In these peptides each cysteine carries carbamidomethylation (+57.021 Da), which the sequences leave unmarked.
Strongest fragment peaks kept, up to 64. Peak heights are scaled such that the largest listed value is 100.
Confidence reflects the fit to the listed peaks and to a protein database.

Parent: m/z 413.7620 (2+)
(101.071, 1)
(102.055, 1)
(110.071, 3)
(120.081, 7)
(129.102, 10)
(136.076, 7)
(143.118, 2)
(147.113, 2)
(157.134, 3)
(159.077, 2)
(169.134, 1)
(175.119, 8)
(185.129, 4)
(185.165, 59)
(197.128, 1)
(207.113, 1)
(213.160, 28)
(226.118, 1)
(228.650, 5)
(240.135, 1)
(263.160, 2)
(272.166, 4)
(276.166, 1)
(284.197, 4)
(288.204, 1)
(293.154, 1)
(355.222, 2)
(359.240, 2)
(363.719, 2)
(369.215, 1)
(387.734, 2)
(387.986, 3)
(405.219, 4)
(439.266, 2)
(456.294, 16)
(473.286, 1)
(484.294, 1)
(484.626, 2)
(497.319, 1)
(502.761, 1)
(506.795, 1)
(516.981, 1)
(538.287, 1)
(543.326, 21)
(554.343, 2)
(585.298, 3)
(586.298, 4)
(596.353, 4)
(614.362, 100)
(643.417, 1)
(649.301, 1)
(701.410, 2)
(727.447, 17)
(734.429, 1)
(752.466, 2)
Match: VIAASPLR
Probability correct: 0.60
Lower-ranked matches: VIASAPLR [0.35]
Measured neutral mass: 825.509 Da
Fragment assignments, taking the likeliest candidate: int(IA-CO) = 157.134 | int(AS) = 159.077 | y1 = 175.119 | int(IA) = 185.129 | a2 = 185.165 | b2 = 213.160 | y5-H2O^2+ = 263.160 | y5^2+ = 272.166 | b3 = 284.197 | y2 = 288.204 | y7-H2O^2+ = 355.222 | int(ASPL) = 369.215 | y5 = 543.326 | y6-H2O = 596.353 | y6 = 614.362 | y7 = 727.447

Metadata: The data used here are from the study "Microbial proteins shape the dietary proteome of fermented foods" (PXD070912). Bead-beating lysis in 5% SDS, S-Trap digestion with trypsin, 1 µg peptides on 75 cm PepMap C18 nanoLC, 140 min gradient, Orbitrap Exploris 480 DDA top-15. enzyme=trypsin. Peptides were fragmented with HCD and the spectra were recorded on Orbitrap Exploris 480.